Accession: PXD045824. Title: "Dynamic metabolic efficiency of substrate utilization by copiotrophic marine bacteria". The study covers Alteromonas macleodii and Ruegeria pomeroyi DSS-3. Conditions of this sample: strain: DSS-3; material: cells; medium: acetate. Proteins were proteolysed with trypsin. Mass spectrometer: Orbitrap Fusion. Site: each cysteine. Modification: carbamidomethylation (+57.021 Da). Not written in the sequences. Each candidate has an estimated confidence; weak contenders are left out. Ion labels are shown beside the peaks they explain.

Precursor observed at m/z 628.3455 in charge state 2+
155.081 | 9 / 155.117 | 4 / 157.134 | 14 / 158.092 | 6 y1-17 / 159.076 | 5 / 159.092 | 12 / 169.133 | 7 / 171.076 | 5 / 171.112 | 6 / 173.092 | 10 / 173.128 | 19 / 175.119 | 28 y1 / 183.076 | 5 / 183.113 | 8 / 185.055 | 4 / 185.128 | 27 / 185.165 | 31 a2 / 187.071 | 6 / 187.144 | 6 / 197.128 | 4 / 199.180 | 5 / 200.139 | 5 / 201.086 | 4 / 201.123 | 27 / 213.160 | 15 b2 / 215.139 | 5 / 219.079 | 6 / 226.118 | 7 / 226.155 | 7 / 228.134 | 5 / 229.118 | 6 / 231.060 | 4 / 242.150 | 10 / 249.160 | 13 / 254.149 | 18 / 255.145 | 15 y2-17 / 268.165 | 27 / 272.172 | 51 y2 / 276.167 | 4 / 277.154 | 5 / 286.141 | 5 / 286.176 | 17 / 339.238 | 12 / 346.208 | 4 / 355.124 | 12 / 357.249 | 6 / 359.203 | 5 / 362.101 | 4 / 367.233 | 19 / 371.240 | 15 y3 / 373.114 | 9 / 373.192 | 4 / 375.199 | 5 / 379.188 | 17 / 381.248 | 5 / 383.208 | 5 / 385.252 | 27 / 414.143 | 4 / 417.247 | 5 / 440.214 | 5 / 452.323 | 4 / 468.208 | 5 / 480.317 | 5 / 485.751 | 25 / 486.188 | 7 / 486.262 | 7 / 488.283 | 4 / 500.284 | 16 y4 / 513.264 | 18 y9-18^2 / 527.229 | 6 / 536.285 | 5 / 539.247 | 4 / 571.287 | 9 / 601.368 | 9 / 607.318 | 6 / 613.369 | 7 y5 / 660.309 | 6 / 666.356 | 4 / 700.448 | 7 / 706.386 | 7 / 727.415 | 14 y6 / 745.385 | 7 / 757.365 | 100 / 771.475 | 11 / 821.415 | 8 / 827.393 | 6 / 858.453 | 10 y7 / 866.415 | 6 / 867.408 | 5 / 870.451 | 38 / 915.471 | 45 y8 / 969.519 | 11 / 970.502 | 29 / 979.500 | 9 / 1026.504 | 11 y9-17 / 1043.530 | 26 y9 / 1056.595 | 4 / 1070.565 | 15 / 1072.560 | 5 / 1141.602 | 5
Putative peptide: VLQGMNLEVPR (prob. 99%)
PTMs: none
Chemical formula: C54H94N16O16S
Precursor mass error: +0.8 ppm
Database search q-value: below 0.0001
Protein's organism: Ruegeria pomeroyi
Observed mass: 1254.676 Da
Residues whose order the peaks leave open: V1-L2
Likely interfering peptide: IATVLPCDLPR, charge 2, m/z 627.85; its peaks: b2 185.128, b3 286.176, y5 660.309, y6 757.365, y7 870.451, y8 969.519, y9 1070.565, y10 1141.602